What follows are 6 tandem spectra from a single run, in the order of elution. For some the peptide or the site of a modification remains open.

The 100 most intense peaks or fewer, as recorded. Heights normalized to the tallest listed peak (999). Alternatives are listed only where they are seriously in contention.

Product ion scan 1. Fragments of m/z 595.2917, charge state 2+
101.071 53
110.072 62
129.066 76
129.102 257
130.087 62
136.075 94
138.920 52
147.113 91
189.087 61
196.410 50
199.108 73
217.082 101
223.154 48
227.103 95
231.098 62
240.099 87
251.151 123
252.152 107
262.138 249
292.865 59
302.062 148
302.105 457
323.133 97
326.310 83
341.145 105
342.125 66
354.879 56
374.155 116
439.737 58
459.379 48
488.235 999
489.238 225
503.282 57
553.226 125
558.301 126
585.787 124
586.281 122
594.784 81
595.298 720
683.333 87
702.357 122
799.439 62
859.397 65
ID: QQTETIPEDK isolated at M+1 (confidence 85%)
Molecular formula: C49H81N13O21
Share of listed intensity explained: 49%
Measured neutral mass: 1188.569 Da (M+1 peak)
Fragment annotation: {"101.071": "a1", "129.102": "y1-18", "130.087": "y1-17", "147.113": "y1", "199.108": "int PE-28", "227.103": "int PE", "231.098": "int TE", "240.099": "b2-17", "262.138": "y2", "341.145": "b3-17", "374.155": "y3-17", "488.235": "y4", "489.238": "y4 iso1", "585.787": "prec-18^2", "586.281": "prec-17^2", "683.333": "b6-18", "702.357": "y6"}

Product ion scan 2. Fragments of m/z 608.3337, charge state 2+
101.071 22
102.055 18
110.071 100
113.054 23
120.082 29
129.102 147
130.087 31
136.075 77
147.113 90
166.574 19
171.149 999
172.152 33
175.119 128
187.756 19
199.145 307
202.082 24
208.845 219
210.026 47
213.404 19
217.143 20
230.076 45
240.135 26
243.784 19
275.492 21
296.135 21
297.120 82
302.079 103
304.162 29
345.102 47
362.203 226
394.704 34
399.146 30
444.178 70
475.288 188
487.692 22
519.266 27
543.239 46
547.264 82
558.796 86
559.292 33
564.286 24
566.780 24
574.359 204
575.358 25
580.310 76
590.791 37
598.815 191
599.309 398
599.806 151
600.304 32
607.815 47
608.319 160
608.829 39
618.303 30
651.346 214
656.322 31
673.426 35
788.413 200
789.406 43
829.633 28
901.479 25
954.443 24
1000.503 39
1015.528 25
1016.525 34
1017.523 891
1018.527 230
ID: VVN(+0.98)NDVVLSQK (confidence 60%); VVNN(+0.98)DVVLSQK (confidence 40%)
The fragments leave the site open.
Measured neutral mass: 1214.653 Da
Fragment annotation (best match): {"101.071": "imm Q", "129.102": "y1-18", "130.087": "y1-17", "147.113": "y1", "171.149": "a2", "172.152": "a2 iso1", "199.145": "b2", "202.082": "int N(+0.98)N-28", "230.076": "int N(+0.98)N", "345.102": "int N(+0.98)ND", "362.203": "y3", "475.288": "y4", "543.239": "b5", "558.796": "y10^2", "559.292": "y10^2 iso1", "574.359": "y5", "575.358": "y5 iso1", "673.426": "y6", "1000.503": "y9-17", "1017.523": "y9", "1018.527": "y9 iso1"}

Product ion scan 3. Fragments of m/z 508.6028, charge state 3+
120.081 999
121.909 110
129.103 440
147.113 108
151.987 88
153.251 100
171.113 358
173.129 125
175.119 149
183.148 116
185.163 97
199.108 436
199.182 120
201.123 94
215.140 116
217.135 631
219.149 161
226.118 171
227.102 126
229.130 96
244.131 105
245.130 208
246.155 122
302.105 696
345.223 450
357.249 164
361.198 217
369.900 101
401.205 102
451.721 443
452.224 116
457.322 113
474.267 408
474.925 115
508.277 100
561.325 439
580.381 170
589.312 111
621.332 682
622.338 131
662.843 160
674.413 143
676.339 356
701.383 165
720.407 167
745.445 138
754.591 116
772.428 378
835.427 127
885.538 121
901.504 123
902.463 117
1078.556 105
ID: TPFVDKDVFEVAR isolated at M+1 (confidence 99%)
Molecular formula: C70H107N17O21
Share of listed intensity explained: 39%
Measured neutral mass: 1522.787 Da (M+1 peak)
Fragment annotation: {"120.081": "imm F", "171.113": "a2", "175.119": "y1", "199.108": "b2", "229.130": "y2-17", "246.155": "y2", "345.223": "y3", "474.267": "y4", "589.312": "y10^2", "621.332": "y5", "622.338": "y5 iso1", "662.843": "y11^2", "720.407": "y6", "835.427": "y7", "902.463": "b8", "1078.556": "y9"}

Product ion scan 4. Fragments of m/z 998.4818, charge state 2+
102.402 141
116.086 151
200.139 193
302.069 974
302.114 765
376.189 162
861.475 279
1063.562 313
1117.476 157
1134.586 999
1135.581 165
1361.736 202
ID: FENNENIAAMTGTILSNR isolated at M+1 (confidence 80%)
Measured neutral mass: 1994.949 Da (M+1 peak)
Fragment annotation: {"376.189": "y3", "861.475": "y8", "1063.562": "y10", "1117.476": "b10-17", "1134.586": "y11", "1135.581": "y11 iso1", "1361.736": "y13"}

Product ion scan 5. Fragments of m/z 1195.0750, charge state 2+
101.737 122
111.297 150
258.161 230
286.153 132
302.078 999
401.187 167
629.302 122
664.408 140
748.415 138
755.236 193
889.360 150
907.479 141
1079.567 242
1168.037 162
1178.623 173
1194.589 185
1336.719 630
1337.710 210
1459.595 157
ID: WVDSEGNTYGTVTAQDFVTGLK isolated at M+1 (confidence 90%)
Molecular formula: C106H158N26O37
Share of listed intensity explained: 45%
Measured neutral mass: 2388.135 Da (M+1 peak)
Fragment annotation: {"258.161": "a2", "286.153": "b2", "401.187": "b3", "664.408": "y6", "889.360": "b8", "907.479": "y8", "1079.567": "y10", "1178.623": "y11", "1336.719": "y13"}

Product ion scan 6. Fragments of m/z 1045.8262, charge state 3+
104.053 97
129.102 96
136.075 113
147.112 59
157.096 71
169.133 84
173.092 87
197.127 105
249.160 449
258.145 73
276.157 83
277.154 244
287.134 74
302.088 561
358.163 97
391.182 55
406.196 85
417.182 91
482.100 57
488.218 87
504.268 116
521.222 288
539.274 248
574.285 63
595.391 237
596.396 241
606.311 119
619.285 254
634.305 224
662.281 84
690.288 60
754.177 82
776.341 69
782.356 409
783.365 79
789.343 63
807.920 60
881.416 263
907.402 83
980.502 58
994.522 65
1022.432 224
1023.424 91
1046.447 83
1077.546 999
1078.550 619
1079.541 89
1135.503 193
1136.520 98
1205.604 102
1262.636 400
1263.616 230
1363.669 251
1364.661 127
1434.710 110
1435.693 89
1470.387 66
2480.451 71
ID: YIEDISDADIMGVEM(+15.99)ATGQPVVYDLDEK isolated at M+3 (confidence 75%); YIEDISDADIM(+15.99)GVEMATGQPVVYDLDEK isolated at M+3 (confidence 10%)
The fragments leave the site open.
Measured neutral mass: 3134.457 Da (M+3 peak)
Fragment annotation (best match): {"104.053": "imm M", "129.102": "y1-18", "136.075": "imm Y", "147.112": "y1", "157.096": "int GV", "169.133": "int PV-28", "173.092": "int AT", "197.127": "int PV", "249.160": "a2", "258.145": "y2-18", "276.157": "y2", "277.154": "b2", "287.134": "int TGQ", "358.163": "int IED", "391.182": "y3", "406.196": "b3", "417.182": "int DIMG", "504.268": "y4", "521.222": "b4", "539.274": "y9^2", "574.285": "int PVVYD", "606.311": "a5", "619.285": "y5", "634.305": "b5", "782.356": "y6", "783.365": "y6 iso1", "881.416": "y7", "907.402": "b8", "980.502": "y8", "1022.432": "b9", "1077.546": "y9", "1078.550": "y9 iso1", "1135.503": "b10", "1205.604": "y10", "1262.636": "y11", "1363.669": "y12", "1364.661": "y12 iso1", "1434.710": "y13"}

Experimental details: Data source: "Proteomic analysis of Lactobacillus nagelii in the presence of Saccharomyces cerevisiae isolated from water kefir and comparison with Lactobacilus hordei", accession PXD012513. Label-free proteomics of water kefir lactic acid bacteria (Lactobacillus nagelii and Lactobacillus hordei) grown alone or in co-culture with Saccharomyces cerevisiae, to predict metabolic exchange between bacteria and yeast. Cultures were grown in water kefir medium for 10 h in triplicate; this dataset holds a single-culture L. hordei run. Recorded for this sample: organism: Liquorilactobacillus hordei; strain: TMW 1.1822; material: whole culture cells; treatment: none (single culture); time: 10 hour; medium: water kefir medium. Digestion: trypsin. Which instrument and fragmentation? Q Exactive HF and HCD.